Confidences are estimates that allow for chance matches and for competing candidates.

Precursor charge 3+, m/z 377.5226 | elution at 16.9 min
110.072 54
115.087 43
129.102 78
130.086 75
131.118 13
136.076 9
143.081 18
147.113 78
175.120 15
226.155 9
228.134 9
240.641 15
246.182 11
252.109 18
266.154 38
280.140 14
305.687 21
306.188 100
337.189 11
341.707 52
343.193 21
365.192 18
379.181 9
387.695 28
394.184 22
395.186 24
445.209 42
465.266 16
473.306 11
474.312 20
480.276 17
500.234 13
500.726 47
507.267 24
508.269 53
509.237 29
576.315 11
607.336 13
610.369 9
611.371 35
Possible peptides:
1) LQDQDERAR 99%
Modified residues: none; Chemical formula: C44H75N17O18; Precursor mass error: -1.4 ppm; Bonds covered: 5 of 8; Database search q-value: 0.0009; Protein: Histidine-rich calcium-binding protein (Hrc, Q9WVE4); Protein positions: 486-494; Protein's organism: Mus musculus; Neutral mass: 1129.546 Da; Stretches of unproven order: Q4-D5, E6-A8
Fragment assignments: y1 at 175.120 | y4 2+ at 266.154 | y6 2+ at 387.695 | y7 2+ at 445.209 | y8 2+ at 509.237 | y6-NH3 2+ at 379.181 | y8-H2O 2+ at 500.234 | y8-NH3 2+ at 500.726
Apparently also in the isolation window: AAHNLVK, 2+, precursor 376.72. Ions: b2 at 143.081 | y1 at 147.113 | y2 at 246.182 | b3 at 280.140 | b4 at 394.184 | y4 at 473.306 | b5 at 507.267 | y5 at 610.369

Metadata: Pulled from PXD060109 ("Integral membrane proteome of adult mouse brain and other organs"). Species sampled: Mus musculus. Protease for the digest: trypsin.